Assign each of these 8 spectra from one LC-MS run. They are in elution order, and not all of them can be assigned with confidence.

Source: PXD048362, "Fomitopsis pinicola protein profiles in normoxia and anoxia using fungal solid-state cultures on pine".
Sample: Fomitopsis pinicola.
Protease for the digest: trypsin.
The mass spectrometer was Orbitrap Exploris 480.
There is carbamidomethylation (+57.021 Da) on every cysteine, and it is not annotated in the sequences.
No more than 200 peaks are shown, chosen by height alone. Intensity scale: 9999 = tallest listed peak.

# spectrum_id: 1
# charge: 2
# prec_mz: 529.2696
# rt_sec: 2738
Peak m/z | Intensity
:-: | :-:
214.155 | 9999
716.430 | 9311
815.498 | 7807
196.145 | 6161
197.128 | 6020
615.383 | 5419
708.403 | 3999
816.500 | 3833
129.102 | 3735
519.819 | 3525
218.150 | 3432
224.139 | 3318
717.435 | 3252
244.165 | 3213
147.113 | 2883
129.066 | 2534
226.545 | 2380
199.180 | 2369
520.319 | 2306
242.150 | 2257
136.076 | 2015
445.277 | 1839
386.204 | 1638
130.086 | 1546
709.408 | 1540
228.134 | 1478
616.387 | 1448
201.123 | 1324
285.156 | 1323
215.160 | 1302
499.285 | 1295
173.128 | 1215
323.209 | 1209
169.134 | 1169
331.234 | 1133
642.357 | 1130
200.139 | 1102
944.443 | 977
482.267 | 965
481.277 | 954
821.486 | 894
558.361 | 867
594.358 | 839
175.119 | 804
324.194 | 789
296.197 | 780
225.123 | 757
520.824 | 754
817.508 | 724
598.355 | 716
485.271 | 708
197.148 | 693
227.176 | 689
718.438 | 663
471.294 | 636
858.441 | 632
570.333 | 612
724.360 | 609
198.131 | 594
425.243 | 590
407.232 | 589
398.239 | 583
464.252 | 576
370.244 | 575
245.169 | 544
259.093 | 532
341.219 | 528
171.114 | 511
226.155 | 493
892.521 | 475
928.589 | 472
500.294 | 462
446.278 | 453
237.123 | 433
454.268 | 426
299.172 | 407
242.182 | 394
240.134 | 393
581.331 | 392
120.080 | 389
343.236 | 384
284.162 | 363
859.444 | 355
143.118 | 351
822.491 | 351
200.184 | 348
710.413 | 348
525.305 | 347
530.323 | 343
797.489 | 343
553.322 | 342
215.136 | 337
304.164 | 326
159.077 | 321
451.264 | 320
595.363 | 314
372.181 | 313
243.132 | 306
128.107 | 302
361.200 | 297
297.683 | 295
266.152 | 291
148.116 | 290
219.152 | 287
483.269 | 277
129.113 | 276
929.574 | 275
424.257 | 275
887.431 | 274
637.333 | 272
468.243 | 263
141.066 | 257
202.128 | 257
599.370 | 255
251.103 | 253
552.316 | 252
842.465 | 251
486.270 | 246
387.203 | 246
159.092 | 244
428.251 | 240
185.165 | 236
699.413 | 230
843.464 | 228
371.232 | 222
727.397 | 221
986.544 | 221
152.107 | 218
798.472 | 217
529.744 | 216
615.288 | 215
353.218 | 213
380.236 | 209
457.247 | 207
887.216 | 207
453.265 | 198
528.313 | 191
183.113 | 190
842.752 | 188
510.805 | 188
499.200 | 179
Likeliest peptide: IGYSADYLR
Confidence: 90%
PTMs: none | Formula: C48H72N12O15 | Precursor mass error: +0.6 ppm | Bonds covered: 6 of 8 | Neutral mass: 1056.525 Da
Matched peaks: [(129.11, "R immonium"), (136.08, "Y immonium"), (143.12, "a2"), (171.11, "b2"), (175.12, "y1"), (451.26, "y3"), (637.33, "y5"), (724.36, "y6"), (887.43, "y7"), (944.44, "y8")]
Further peaks fit a co-eluting peptide: QIVTGLNIAK [z=2] - y1 147.11, y2 218.15, b2 242.15, y3 331.23, b3 341.22, y4 445.28, b5 499.29, y5 558.36, y6 615.38, y7 716.43, y8 815.50, y9 928.59

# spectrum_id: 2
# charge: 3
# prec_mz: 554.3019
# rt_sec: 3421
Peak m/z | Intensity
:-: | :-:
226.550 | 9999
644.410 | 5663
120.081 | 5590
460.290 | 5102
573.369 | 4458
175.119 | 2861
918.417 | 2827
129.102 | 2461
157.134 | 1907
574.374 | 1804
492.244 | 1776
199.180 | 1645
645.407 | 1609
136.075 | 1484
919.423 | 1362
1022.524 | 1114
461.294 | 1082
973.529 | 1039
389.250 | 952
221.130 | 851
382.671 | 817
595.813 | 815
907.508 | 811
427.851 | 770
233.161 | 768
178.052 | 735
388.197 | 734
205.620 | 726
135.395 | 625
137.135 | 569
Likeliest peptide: FTKDPVDDVAIATIR
Confidence: 99%
PTMs: none | Formula: C74H121N19O24 | Precursor mass error: +0.4 ppm | Bonds covered: 8 of 14 | Neutral mass: 1659.884 Da
Matched peaks: [(120.08, "F immonium"), (175.12, "y1"), (221.13, "a2"), (389.25, "y3"), (460.29, "y4"), (461.29, "y4 M+1"), (492.24, "b4"), (573.37, "y5"), (574.37, "y5 M+1"), (644.41, "y6"), (645.41, "y6 M+1"), (918.42, "b8"), (919.42, "b8 M+1"), (973.53, "y9")]

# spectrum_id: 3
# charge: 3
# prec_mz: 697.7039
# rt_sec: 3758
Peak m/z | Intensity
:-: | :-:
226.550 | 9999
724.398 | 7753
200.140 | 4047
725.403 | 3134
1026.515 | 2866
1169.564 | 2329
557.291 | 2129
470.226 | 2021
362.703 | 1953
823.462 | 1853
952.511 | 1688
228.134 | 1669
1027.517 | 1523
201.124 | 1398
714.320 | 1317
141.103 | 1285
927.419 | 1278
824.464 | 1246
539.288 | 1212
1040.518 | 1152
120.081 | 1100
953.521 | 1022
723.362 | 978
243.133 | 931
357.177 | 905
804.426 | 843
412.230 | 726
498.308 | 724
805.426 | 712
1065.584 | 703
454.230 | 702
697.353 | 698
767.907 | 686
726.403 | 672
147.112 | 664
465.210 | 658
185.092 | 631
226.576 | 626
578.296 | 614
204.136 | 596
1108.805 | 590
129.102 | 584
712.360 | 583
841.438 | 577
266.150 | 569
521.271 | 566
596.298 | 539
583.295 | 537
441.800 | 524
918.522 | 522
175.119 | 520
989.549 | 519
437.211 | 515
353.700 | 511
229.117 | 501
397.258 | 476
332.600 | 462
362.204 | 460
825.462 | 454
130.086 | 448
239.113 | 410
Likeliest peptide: APSTTVPSVADIEVPETHLK
Confidence: 90%
PTMs: none | Formula: C92H151N23O32 | Precursor mass error: +0.2 ppm | Bonds covered: 9 of 19 | Neutral mass: 2090.090 Da
Matched peaks: [(129.10, "y1-H2O"), (130.09, "y1-NH3"), (141.10, "a2"), (147.11, "y1"), (185.09, "PS internal"), (201.12, "TV internal"), (228.13, "a3"), (229.12, "DI internal"), (239.11, "TH internal"), (243.13, "IE internal"), (353.70, "y6-H2O++"), (357.18, "b4"), (362.70, "y6++"), (397.26, "y3"), (412.23, "y7++"), (465.21, "PETH internal"), (470.23, "PSVAD internal"), (498.31, "y4"), (539.29, "b6-H2O"), (557.29, "b6"), (578.30, "PETHL internal"), (723.36, "b8-H2O"), (724.40, "y6"), (725.40, "y6 M+1"), (726.40, "y6 M+2"), (767.91, "y14++"), (823.46, "y7"), (824.46, "y7 M+1"), (825.46, "y7 M+2"), (952.51, "y8"), (953.52, "y8 M+1"), (1026.52, "b11"), (1027.52, "b11 M+1"), (1065.58, "y9")]

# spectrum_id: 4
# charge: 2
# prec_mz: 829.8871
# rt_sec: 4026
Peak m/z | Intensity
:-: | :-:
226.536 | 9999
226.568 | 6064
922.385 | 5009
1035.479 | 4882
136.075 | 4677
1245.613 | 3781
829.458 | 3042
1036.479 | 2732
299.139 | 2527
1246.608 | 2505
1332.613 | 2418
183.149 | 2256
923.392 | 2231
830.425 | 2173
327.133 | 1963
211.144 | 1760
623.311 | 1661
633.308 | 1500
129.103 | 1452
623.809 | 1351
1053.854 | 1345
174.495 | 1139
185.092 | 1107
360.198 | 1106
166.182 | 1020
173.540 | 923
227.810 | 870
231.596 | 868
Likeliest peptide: YYSPILCECIGAGR
Confidence: 85%
Next best: other 15%
PTMs: only the fixed ones | Formula: C72H111N19O22S2 | Precursor mass error: +0.2 ppm | Bonds covered: 6 of 13 | Neutral mass: 1657.760 Da
Matched peaks: [(136.08, "Y immonium"), (183.15, "PI-CO internal"), (185.09, "SP internal"), (211.14, "PI internal"), (299.14, "a2"), (327.13, "b2"), (360.20, "y4"), (623.31, "y11++"), (623.81, "y11++ M+1"), (633.31, "y6"), (922.39, "y8"), (923.39, "y8 M+1"), (1035.48, "y9"), (1036.48, "y9 M+1"), (1245.61, "y11"), (1246.61, "y11 M+1"), (1332.61, "y12")]

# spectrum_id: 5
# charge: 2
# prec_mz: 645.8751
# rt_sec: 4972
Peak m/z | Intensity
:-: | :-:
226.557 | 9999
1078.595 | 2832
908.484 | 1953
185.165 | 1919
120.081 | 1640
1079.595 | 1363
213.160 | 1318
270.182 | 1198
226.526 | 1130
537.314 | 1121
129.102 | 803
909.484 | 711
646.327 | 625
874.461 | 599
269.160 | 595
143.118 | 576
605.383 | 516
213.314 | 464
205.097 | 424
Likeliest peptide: IVGITSDFGLLR
Confidence: 90%
PTMs: none | Formula: C59H99N15O17 | Precursor mass error: +1.0 ppm | Bonds covered: 4 of 11 | Neutral mass: 1289.736 Da
Matched peaks: [(120.08, "F immonium"), (185.17, "a2"), (205.10, "FG internal"), (213.16, "b2"), (270.18, "b3"), (605.38, "y5"), (908.48, "y8"), (909.48, "y8 M+1"), (1078.60, "y10"), (1079.60, "y10 M+1")]

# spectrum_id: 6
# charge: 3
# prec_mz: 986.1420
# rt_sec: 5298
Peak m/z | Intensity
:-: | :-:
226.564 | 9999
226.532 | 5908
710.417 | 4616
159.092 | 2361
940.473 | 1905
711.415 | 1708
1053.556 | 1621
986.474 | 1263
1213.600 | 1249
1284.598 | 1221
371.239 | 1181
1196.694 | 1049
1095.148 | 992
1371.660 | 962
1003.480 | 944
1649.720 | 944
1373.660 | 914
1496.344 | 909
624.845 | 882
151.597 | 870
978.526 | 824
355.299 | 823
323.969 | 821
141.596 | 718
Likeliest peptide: WSSEELLGQHFTAVSACLDDPELPVR
Confidence: 60%
Next best: other 40%
Neutral mass: 2955.404 Da
Matched peaks: [(159.09, "W immonium"), (371.24, "y3"), (710.42, "y6"), (711.42, "y6 M+1"), (940.47, "y8"), (1053.56, "y9"), (1213.60, "y10"), (1284.60, "b23-H2O++"), (1371.66, "y12")]

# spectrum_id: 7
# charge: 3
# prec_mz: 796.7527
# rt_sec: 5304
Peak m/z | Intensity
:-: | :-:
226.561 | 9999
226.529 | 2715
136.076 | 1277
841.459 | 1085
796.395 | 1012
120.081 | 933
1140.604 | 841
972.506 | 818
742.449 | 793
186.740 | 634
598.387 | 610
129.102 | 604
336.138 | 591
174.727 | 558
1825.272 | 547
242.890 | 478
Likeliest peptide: RAGTNVLEAIDYLDDGSPIQLK
Confidence: 60%
Next best: other 40%
Neutral mass: 2387.236 Da
Matched peaks: [(129.10, "y1-H2O"), (136.08, "Y immonium"), (598.39, "y5"), (742.45, "y7"), (841.46, "b8"), (972.51, "y9"), (1140.60, "b11")]

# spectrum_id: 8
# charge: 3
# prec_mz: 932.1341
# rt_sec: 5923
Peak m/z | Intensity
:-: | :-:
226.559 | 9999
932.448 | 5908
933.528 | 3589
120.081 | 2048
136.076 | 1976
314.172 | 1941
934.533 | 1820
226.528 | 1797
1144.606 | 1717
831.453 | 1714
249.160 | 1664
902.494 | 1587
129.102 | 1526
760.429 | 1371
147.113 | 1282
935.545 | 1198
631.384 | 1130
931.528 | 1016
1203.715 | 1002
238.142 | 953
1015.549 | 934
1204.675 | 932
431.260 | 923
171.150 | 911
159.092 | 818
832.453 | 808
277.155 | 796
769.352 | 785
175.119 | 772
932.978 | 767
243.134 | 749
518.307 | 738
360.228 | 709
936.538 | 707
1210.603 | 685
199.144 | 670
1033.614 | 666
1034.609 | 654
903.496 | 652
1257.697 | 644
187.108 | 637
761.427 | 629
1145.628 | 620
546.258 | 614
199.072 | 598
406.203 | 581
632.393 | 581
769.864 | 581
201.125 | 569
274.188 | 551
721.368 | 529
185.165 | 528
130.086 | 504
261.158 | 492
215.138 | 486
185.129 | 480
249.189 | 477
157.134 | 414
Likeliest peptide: VVDVSYGGENGFNQAIELAAESLANVK
Confidence: 90%
PTMs: none | Formula: C122H192N32O43 | Precursor mass error: -0.6 ppm | Bonds covered: 11 of 26 | Neutral mass: 2793.380 Da
Matched peaks: [(120.08, "F immonium"), (129.10, "y1-H2O"), (130.09, "y1-NH3"), (136.08, "Y immonium"), (147.11, "y1"), (171.15, "a2"), (199.14, "b2"), (314.17, "b3"), (360.23, "y3"), (431.26, "y4"), (631.38, "y6"), (632.39, "y6 M+1"), (760.43, "y7"), (761.43, "y7 M+1"), (831.45, "y8"), (832.45, "y8 M+1"), (902.49, "y9"), (903.50, "y9 M+1"), (1144.61, "y11"), (1257.70, "y12")]